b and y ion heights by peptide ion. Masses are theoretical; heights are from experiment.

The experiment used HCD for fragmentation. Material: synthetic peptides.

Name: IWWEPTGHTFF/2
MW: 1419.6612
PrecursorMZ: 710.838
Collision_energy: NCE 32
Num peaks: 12
166.086 110 y1
300.171 809 b2
313.155 70 y2
403.695 40 y7^2+
486.250 150 b3
551.261 90 y4
608.283 110 y5
615.293 30 b4
709.330 80 y6
806.383 999 y7
935.426 140 y8
1121.505 280 y9

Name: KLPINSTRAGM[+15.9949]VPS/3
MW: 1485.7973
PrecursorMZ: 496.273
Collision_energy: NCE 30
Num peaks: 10
106.050 10 y1
203.103 999 y2
242.186 90 b2
302.171 20 y3
452.323 10 b4
519.806 80 b10^2+
593.324 729 b11^2+
623.316 20 y12^2+
642.858 659 b12^2+
834.414 10 y8

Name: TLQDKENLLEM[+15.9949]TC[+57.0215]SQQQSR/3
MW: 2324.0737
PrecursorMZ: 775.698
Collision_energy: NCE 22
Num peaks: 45
175.119 160 y1
215.139 410 b2
262.151 500 y2
343.198 90 b3
367.183 40 y6^2+
390.210 390 y3
415.206 30 b7^2+
447.198 220 y7^2+
458.225 80 b4
471.748 250 b8^2+
497.722 250 y8^2+
518.268 490 y4
528.290 140 b9^2+
571.240 450 y9^2+
586.320 40 b5
592.812 280 b10^2+
635.761 240 y10^2+
646.327 350 y5
666.329 330 b11^2+
692.303 300 y11^2+
715.362 120 b6
716.853 290 b12^2+
733.359 999 y6
748.845 110 y12^2+
796.868 140 b13^2+
805.867 30 y13^2+
829.405 260 b7
840.384 50 b14^2+
893.389 909 y7
904.414 140 b15^2+
934.435 80 y15^2+
942.489 809 b8
968.443 210 b16^2+
991.949 250 y16^2+
994.437 829 y8
1032.472 140 b17^2+
1055.573 639 b9
1055.978 899 y17^2+
1075.988 60 b18^2+
1141.472 480 y9
1184.616 350 b10
1270.515 480 y10
1331.651 110 b11
1383.599 40 y11
1432.699 80 b12

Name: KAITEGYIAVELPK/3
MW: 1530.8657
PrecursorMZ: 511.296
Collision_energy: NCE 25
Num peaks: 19
147.113 10 y1
244.166 180 y2
293.184 40 y5^2+
313.223 20 b3
328.703 70 y6^2+
357.250 70 y3
382.203 40 b7^2+
385.245 140 y7^2+
438.745 30 b8^2+
474.263 30 b9^2+
486.292 190 y4
543.314 30 b5
585.361 410 y5
600.335 310 b6
656.398 999 y6
763.398 949 b7
769.482 210 y7
876.483 210 b8
947.520 80 b9

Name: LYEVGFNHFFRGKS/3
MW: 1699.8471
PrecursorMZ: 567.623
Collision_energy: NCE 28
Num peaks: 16
277.155 280 b2
291.166 20 y3
406.197 100 b3
439.735 20 y7^2+
447.267 20 y4
496.757 40 y8^2+
570.291 40 y9^2+
594.336 40 y5
598.802 370 y10^2+
648.336 430 y11^2+
712.857 999 y12^2+
741.404 50 y6
794.389 430 y13^2+
878.463 30 y7
992.506 20 y8
1196.596 10 y10

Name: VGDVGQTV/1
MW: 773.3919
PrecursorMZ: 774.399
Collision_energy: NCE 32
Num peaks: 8
118.086 80 y1
157.097 100 b2
219.134 210 y2
272.124 999 b3
371.193 240 b4
428.214 160 b5
556.273 130 b6
657.320 220 b7

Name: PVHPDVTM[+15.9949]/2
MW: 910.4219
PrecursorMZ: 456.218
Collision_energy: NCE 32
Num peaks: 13
166.053 999 y1
197.128 60 b2
267.101 380 y2
273.637 100 b5^2+
323.171 30 b6^2+
334.187 509 b3
373.695 10 b7^2+
546.267 260 b5
578.249 50 y5
645.336 200 b6
715.308 10 y6
746.383 80 b7
814.376 30 y7

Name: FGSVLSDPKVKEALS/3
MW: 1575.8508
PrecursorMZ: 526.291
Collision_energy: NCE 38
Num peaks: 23
106.050 220 y1
205.097 999 b2
219.134 310 y2
290.171 10 y3
292.129 440 b3
387.740 60 y7^2+
391.198 70 b4
419.214 30 y4
436.266 799 y8^2+
493.779 30 y9^2+
504.282 20 b5
537.295 80 y10^2+
547.309 260 y5
593.838 150 y11^2+
643.372 50 y12^2+
646.377 270 y6
686.888 40 y13^2+
715.398 60 y14^2+
774.472 150 y7
871.525 470 y8
986.552 40 y9
1073.584 90 y10
1186.668 50 y11

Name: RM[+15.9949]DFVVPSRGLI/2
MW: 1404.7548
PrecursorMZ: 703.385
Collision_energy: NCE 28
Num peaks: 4
419.171 999 b3
552.785 666 b9^2+
764.376 333 b6
987.599 666 y9

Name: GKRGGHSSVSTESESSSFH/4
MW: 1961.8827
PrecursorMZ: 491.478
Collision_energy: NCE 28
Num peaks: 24
156.077 599 y1
239.108 20 y4^2+
282.624 100 y5^2+
297.167 90 b6^2+
303.145 200 y2
340.683 40 b7^2+
352.184 20 b11^3+
384.199 110 b8^2+
390.177 200 y3
390.662 70 y7^2+
424.209 70 b13^3+
433.733 350 b9^2+
467.224 30 b14^3+
477.209 240 y4
477.249 180 b10^2+
527.773 410 b11^2+
564.241 999 y5
592.294 809 b12^2+
635.810 400 b13^2+
693.284 200 y6
700.332 200 b14^2+
767.391 30 b8
780.316 280 y7
866.459 50 b9

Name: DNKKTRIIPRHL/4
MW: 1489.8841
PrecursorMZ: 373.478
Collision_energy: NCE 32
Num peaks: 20
132.102 310 y1
230.077 50 b2
261.661 80 y4^2+
269.161 140 y2
335.882 70 y8^3+
378.580 140 y9^3+
408.251 190 b10^3+
421.279 300 y10^3+
425.262 190 y3
453.937 220 b11^3+
459.293 100 y11^3+
485.296 90 b8^2+
503.319 539 y8^2+
522.315 859 y4
567.367 999 y9^2+
611.873 290 b10^2+
631.414 160 y10^2+
635.399 50 y5
748.483 70 y6
969.584 40 b8

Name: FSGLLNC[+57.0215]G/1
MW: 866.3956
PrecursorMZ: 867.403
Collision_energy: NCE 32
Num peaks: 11
235.108 220 b2
236.070 999 y2
292.129 779 b3
350.113 739 y3
405.213 749 b4
463.197 260 y4
518.297 330 b5
576.281 30 y5
632.340 240 b6
633.302 40 y6
792.371 130 b7

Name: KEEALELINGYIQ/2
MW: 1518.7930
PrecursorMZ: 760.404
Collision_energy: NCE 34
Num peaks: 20
147.076 999 y1
258.145 40 b2
260.160 549 y2
387.187 40 b3
407.221 20 b7^2+
423.224 10 y3
458.225 40 b4
463.763 20 b8^2+
520.785 10 b9^2+
549.295 150 b10^2+
571.309 110 b5
594.288 20 y5
700.351 160 b6
707.372 10 y6
813.435 250 b7
926.519 170 b8
1040.562 40 b9
1097.584 160 b10
1260.647 130 b11
1373.731 20 b12

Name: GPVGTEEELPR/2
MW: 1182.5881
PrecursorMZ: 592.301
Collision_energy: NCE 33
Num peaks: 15
155.081 709 b2
175.119 90 y1
254.150 140 b3
272.172 160 y2
311.171 70 b4
385.256 100 y3
412.219 20 b5
514.298 90 y4
563.791 80 y10^2+
643.341 160 y5
772.384 210 y6
873.431 210 y7
912.431 160 b9
930.453 999 y8
1029.521 300 y9